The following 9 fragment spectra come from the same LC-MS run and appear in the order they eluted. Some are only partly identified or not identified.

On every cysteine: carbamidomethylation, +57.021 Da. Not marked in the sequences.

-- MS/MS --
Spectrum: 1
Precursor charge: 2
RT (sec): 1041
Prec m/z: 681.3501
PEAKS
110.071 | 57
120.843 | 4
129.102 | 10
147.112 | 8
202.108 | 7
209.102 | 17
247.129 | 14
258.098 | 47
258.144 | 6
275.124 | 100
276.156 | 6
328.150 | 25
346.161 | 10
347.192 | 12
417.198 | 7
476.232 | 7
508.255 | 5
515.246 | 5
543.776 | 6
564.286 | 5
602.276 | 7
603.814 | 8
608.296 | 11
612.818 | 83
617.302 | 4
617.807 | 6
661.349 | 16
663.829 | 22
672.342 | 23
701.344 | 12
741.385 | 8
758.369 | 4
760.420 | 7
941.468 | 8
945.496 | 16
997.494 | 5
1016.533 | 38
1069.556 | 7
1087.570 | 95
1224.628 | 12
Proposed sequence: HHAAGQVGKEAEK, probability 0.99
From protein: Suprabasin (SBSN, Q6UWP8)
Order not fixed by the main ion series: G5-Q6
Assignments: H immonium 110.071, y1-H2O 129.102, y1 147.112, internal HA 209.102, a2 247.129, y2-H2O 258.144, b2 275.124, y2 276.156, b3-H2O 328.150, b3 346.161, y3 347.192, b4 417.198, y4 476.232, b10^2 508.255, b11^2 543.776, b6 602.276, y12-H2O^2 603.814, b12^2 608.296, y12^2 612.818, y6 661.349, p-H2O^2 672.342, b7 701.344, b8 758.369, y7 760.420, y9 945.496, b10-H2O 997.494, y10 1016.533, y11-H2O 1069.556, y11 1087.570, y12 1224.628

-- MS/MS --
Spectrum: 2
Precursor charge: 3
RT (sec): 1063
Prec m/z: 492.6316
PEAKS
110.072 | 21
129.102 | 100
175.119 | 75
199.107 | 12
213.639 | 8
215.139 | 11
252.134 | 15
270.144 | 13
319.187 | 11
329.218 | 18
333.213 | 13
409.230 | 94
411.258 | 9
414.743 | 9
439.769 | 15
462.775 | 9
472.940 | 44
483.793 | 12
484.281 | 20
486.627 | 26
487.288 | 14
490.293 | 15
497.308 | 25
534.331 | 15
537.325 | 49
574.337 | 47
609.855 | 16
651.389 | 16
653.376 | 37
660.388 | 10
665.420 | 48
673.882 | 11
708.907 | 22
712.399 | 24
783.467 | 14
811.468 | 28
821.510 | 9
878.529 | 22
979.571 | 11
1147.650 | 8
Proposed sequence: K[+42.0470]SAPATGGVKKPHR, probability 0.85
Order not fixed by the main ion series: P12-H13
Assignments: H immonium 110.072, y1 175.119, b4^2 213.639, internal PAT-H2O 252.134, internal PAT 270.144, b7-H2O^2 319.187, b3 329.218, y5^2 333.213, y3 409.230, y7^2 411.258, y8^2 439.769, p-H2O^3 486.627, y9^2 490.293, b5 497.308, b11^2 534.331, y4 537.325, y11^2 574.337, y12^2 609.855, b13^2 651.389, y13^2 653.376, y5 665.420, b8 712.399, a9 783.467, b9 811.468, y7 821.510, y8 878.529, y9 979.571

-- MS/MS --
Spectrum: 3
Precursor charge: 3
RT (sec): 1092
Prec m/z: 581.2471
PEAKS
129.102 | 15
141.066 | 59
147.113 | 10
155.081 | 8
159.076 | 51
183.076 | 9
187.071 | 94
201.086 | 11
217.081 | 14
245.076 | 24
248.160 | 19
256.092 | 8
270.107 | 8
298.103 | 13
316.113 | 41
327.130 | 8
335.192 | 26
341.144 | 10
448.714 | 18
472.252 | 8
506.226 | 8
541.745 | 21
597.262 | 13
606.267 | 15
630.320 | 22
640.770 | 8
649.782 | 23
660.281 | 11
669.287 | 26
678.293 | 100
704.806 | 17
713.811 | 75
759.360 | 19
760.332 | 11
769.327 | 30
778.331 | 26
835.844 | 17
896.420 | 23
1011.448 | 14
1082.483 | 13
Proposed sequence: ADEAGSEADHEGTHSTK, probability 0.99
From protein: Fibrinogen alpha chain (FGA, P02671)
Order not fixed by the main ion series: G12-T13
Assignments: y1-H2O 129.102, y1 147.113, a2 159.076, internal EA-H2O 183.076, b2 187.071, internal EA 201.086, internal SE 217.081, internal DE 245.076, y2 248.160, b3-H2O 298.103, b3 316.113, y3 335.192, y8^2 448.714, y4 472.252, y9^2 506.226, y10^2 541.745, y11-H2O^2 597.262, y11^2 606.267, y6 630.320, y12^2 649.782, y13-H2O^2 669.287, y13^2 678.293, y14-H2O^2 704.806, y14^2 713.811, y7 759.360, y15-H2O^2 769.327, y15^2 778.331, y16^2 835.844, y8 896.420, y9 1011.448, y10 1082.483

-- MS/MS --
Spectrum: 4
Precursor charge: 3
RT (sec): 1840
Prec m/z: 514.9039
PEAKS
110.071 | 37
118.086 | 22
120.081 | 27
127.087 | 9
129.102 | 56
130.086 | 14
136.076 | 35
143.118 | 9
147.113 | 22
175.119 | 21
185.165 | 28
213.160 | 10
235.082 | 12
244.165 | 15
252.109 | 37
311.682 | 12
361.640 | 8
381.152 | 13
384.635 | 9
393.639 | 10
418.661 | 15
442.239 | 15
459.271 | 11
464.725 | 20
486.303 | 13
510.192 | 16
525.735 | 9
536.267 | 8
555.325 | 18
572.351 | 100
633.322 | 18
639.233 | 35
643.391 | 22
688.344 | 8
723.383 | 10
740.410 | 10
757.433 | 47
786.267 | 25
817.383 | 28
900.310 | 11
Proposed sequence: NHEEEM[+15.9949]NALRGQV, probability 0.99
Order not fixed by the main ion series: N1-H2, R10-Q12
Assignments: H immonium 110.071, y1 118.086, b2-NH3 235.082, b2 252.109, b3 381.152, b6-H2O^2 384.635, b6^2 393.639, y4-NH3 442.239, y4 459.271, b4 510.192, y5-NH3 555.325, y5 572.351, b5 639.233, y6 643.391, y7-NH3 740.410, y7 757.433, b6 786.267, b7 900.310

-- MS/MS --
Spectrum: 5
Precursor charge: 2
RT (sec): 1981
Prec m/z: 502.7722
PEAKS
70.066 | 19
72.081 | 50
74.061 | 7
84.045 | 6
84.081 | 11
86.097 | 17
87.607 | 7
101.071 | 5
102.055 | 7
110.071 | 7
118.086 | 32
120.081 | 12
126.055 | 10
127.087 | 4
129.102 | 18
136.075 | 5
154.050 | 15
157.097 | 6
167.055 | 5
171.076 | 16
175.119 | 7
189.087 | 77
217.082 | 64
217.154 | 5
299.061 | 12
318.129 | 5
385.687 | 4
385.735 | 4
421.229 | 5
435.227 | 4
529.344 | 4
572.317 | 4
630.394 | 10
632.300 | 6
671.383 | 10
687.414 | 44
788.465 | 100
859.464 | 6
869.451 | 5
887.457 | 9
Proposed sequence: SETGTRVGVV, probability 0.99
From protein: Collagen alpha-2(VI) chain (COL6A2, P12110)
Order not fixed by the main ion series: S1-E2, V7-G8
Assignments: V immonium 72.081, T immonium 74.061, E-H2O immonium 84.045, E immonium 102.055, y1 118.086, internal VG-CO 129.102, internal VG 157.097, a2 189.087, b2 217.082, y2 217.154, b3 318.129, b9-H2O^2 435.227, y5 529.344, y6 630.394, b6 632.300, y7 687.414, y8 788.465, a9 859.464, b9-H2O 869.451, b9 887.457

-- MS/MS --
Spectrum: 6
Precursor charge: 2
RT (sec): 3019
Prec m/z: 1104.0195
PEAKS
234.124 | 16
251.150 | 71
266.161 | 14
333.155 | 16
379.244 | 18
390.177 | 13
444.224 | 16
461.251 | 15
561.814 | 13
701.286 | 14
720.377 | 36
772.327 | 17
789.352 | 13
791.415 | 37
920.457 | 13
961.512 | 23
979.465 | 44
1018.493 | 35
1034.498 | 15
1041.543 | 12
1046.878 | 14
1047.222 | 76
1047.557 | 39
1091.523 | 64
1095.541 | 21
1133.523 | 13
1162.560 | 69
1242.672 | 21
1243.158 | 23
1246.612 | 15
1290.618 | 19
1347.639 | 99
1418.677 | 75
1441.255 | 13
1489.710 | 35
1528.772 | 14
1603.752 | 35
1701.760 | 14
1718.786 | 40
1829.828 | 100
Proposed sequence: FGQGVDNAAGQAGNEAGRFGQGV, probability 0.99
From protein: Suprabasin (SBSN, Q6UWP8)
Order not fixed by the main ion series: F1-Q3, G17-V23
Assignments: b3 333.155, b4 390.177, b7-NH3 701.286, y7 720.377, b8-NH3 772.327, b8 789.352, y8 791.415, y9 920.457, y10 1034.498, y11 1091.523, y12 1162.560, y13 1290.618, y14 1347.639, y15 1418.677, y16 1489.710, y17 1603.752, y18-NH3 1701.760, y18 1718.786, b19-H2O 1829.828

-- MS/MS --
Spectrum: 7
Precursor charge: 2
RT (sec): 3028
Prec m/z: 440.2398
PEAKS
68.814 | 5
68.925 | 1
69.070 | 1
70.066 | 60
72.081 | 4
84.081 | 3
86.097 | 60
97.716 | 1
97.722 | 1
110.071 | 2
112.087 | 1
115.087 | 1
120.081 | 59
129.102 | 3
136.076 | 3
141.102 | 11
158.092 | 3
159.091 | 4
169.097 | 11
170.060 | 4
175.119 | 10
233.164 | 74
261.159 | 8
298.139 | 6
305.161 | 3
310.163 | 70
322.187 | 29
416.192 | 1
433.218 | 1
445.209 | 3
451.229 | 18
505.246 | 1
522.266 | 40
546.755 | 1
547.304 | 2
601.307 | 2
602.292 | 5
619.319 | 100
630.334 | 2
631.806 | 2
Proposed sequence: FIPAEFR, probability 0.99
From protein: Collagen alpha-3(VI) chain (COL6A3, P12111)
Order not fixed by the main ion series: F1-I2
Assignments: P immonium 70.066, L/I immonium 86.097, R-NH3 immonium 112.087, F immonium 120.081, internal PA-CO 141.102, y1-NH3 158.092, internal PA 169.097, y1 175.119, a2 233.164, b2 261.159, internal PAE 298.139, y2-NH3 305.161, y5^2 310.163, y2 322.187, y3-H2O 433.218, internal PAEF 445.209, y3 451.229, y4 522.266, y5-H2O 601.307, y5-NH3 602.292, y5 619.319

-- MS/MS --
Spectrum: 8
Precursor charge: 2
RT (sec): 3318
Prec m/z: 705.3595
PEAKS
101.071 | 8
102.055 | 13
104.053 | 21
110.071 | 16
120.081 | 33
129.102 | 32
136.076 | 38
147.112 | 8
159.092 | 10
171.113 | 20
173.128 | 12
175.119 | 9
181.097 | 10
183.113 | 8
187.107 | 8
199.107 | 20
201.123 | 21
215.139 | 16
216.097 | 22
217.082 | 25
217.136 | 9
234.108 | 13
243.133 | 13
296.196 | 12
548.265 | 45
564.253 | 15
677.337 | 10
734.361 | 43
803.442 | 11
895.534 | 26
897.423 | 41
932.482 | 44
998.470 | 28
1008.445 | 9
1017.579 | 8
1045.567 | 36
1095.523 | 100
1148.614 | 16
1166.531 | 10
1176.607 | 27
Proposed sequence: LLREYQELMNT, probability 0.85
From protein: Keratin, type II cytoskeletal 5 (KRT5, P13647)
Order not fixed by the main ion series: L1-Q6, N10-T11
Assignments: Q immonium 101.071, y1-H2O 102.055, M immonium 104.053, Y immonium 136.076, y2-H2O 216.097, y2-NH3 217.082, y2 234.108, b6 803.442, b7 932.482, a8 1017.579, b8 1045.567, a9 1148.614, b9 1176.607

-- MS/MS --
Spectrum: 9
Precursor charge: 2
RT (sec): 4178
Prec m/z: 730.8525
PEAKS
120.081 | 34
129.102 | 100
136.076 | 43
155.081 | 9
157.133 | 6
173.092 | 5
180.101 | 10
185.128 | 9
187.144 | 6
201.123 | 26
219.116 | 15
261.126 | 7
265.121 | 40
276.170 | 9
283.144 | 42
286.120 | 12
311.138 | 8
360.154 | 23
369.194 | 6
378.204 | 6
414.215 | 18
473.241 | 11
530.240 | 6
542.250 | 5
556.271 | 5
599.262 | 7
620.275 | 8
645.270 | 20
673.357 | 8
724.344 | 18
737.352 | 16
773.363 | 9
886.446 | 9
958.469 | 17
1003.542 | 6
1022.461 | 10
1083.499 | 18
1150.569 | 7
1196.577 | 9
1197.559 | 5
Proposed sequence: YFKPGMPFDLM[+15.9949]V, probability 0.70
Assignments: F immonium 120.081, Y immonium 136.076, internal PG 155.081, y2-CH4SO 201.123, internal LM[+15.9949] 261.126, y2 265.121, internal FK 276.170, a2 283.144, internal PGM 286.120, b2 311.138, internal PFD 360.154, y3 378.204, internal KPGM 414.215, internal PFDL 473.241, internal PGMPF 530.240, b9^2 542.250, internal PFDLM[+15.9949] 620.275, internal PGMPFD 645.270, y6-CH4SO 673.357, b6 724.344, y6 737.352, y9-CH4SO 958.469, y9 1022.461, b9 1083.499, y10 1150.569, b10 1196.577

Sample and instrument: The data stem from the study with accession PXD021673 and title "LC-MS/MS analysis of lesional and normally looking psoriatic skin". This sample is of Homo sapiens origin. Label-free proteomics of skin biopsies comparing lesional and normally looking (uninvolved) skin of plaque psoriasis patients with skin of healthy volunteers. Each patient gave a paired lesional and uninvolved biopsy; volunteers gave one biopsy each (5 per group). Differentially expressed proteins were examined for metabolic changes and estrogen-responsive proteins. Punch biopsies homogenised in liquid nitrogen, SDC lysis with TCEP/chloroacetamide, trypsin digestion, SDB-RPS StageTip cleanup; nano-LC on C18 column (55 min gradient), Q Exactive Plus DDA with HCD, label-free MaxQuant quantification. Enzyme: trypsin. Fragmented using HCD.